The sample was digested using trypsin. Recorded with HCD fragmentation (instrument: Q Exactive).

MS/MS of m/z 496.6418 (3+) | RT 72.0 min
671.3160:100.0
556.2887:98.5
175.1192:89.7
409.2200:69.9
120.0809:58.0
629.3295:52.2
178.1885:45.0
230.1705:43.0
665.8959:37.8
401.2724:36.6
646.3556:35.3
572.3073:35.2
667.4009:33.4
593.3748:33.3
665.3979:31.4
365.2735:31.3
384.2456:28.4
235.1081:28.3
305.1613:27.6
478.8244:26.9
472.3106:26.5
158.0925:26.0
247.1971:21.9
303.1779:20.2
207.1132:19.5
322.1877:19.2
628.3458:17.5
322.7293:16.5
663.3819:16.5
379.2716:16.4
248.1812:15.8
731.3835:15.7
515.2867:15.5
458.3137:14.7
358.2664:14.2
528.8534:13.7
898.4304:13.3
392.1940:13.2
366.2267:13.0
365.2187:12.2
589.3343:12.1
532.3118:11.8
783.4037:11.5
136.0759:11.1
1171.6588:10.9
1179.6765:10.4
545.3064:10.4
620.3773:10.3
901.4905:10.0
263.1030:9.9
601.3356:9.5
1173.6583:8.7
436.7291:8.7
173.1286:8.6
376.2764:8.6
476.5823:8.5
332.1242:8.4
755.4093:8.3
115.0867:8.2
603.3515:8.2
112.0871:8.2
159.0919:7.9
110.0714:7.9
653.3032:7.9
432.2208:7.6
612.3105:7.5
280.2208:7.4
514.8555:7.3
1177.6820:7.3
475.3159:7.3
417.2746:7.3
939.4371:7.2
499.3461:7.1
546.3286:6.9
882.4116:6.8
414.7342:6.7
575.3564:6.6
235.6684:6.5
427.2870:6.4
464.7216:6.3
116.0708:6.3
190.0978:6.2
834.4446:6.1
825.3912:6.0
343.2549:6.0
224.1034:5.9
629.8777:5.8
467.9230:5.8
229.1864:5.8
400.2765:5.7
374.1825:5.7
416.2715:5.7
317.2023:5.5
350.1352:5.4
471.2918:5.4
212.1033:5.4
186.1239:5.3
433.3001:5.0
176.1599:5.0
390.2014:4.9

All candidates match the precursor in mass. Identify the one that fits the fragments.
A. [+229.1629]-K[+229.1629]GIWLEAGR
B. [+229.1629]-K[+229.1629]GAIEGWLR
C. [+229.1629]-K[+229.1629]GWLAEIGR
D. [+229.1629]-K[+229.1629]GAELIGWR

[+229.1629]-K[+229.1629]GIWLEAGR (A). Matched b and y ions by option: 11 for A, 3 for B, 5 for C and 3 for D.

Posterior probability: 99%
Ion assignments:
  175.1192 y1
  303.1779 y3
  432.2208 y4
  545.3064 y5
  731.3835 y6
  901.4905 y8
  322.7293 b2++
  379.2716 b3++
  472.3106 b4++
  528.8534 b5++
  593.3748 b6++
  158.0925 y1-NH3
  620.3773 b7-NH3++
  112.0871 Imm-R-NH3
  159.0919 Imm-W
  230.1705 whole tag